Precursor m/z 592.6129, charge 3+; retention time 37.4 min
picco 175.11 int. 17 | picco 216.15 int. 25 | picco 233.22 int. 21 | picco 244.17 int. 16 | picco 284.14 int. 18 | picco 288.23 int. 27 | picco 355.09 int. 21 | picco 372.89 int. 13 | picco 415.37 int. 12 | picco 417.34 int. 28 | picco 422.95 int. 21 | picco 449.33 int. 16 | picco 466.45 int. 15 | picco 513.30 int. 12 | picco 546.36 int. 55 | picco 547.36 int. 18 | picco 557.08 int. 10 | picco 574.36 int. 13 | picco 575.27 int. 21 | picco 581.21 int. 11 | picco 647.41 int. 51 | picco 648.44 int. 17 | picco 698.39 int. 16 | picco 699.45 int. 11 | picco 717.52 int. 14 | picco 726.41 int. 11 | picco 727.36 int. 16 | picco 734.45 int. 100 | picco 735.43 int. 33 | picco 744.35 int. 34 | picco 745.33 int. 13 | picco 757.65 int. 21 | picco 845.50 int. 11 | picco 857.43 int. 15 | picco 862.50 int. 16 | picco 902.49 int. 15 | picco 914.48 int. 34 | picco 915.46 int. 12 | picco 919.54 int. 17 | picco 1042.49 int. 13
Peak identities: [(175.11, "y1 +R"), (288.23, "y2 +I"), (417.34, "y3 +E"), (546.36, "y4 +E"), (647.41, "y5 +T"), (734.45, "y6 +S"), (862.50, "y7 +Q"), (919.54, "y8 +G"), (717.52, "y12^2+"), (244.17, "b2 +NE"), (581.21, "b5 +VHT"), (744.35, "b6 +M[+31.9898]"), (372.89, "b6^2+"), (857.43, "b7 +L"), (914.48, "b8 +G"), (1042.49, "b9 +Q"), (845.50, "y7-NH3"), (422.95, "y7-H2O^2+"), (902.49, "y8-NH3"), (726.41, "b6-H2O"), (727.36, "b6-NH3"), (216.15, "a2"), (547.36, "y4 iso1"), (648.44, "y5 iso1"), (735.43, "y6 iso1"), (745.33, "b6 iso1"), (915.46, "b8 iso1")]
Best hit: NEVHTM[+31.9898]LGQSTEEIR - strong
Formula: C71H118N22O29S
Calculated monoisotopic mass: 1774.8156 Da
Mass error: +0.7 ppm
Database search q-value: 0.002
Precursor neutral mass: 1774.817 Da
Stretches of unproven order: N1-E2, H4-T5

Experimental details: The protease used was trypsin. The instrument in this experiment was Orbitrap Fusion Lumos; ions were fragmented by HCD. Fragments were measured at unit resolution, so match them within 0.5 m/z.